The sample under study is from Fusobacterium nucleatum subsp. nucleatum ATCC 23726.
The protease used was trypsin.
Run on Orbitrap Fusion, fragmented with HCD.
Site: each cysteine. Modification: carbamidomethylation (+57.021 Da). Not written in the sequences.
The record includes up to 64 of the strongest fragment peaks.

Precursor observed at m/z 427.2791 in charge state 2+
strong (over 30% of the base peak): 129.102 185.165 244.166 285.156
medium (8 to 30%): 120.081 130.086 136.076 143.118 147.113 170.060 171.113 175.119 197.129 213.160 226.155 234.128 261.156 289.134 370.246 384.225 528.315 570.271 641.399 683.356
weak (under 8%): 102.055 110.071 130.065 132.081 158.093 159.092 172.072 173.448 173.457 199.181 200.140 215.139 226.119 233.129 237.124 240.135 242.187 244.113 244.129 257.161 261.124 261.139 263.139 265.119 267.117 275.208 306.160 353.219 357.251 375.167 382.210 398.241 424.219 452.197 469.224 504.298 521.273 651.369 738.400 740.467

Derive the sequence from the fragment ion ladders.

Precursor m/z = 427.2791, charge = 2+, neutral mass = 852.544 Da.

y ladder from the C-terminus, baseline water + proton = 19.018:
y1 147.113: +128.095 = K
y2 244.166: +97.053 = P
y3 357.251: +113.085 = L/I
y5 528.315: +171.064 = possibly G + N
y6 641.399: +113.084 = L/I
y7 740.467: +99.068 = V
MH+ minus the last y ion: 113.08 = L/I

These singly charged ions give only part of the sequence: LVL[171.064]LPK. Any L could be I.

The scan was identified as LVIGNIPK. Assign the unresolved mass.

GN accounts for the 171.064 gap (calc. 171.064).
Its calculated mass is 852.543 Da, and the precursor gives 852.544.

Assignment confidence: firm, 99%
Interpreted peaks: y2 (244.166); a2 (185.165); IGN internal (285.156); y1-H2O (129.102); b2 (213.160); y1 (147.113); y6 (641.399); y2-H2O (226.155); y5 (528.315); y1-NH3 (130.086); VIGN internal (384.225); IGNI internal (398.241); y3 (357.251); y7 (740.467); GNIP internal (382.210)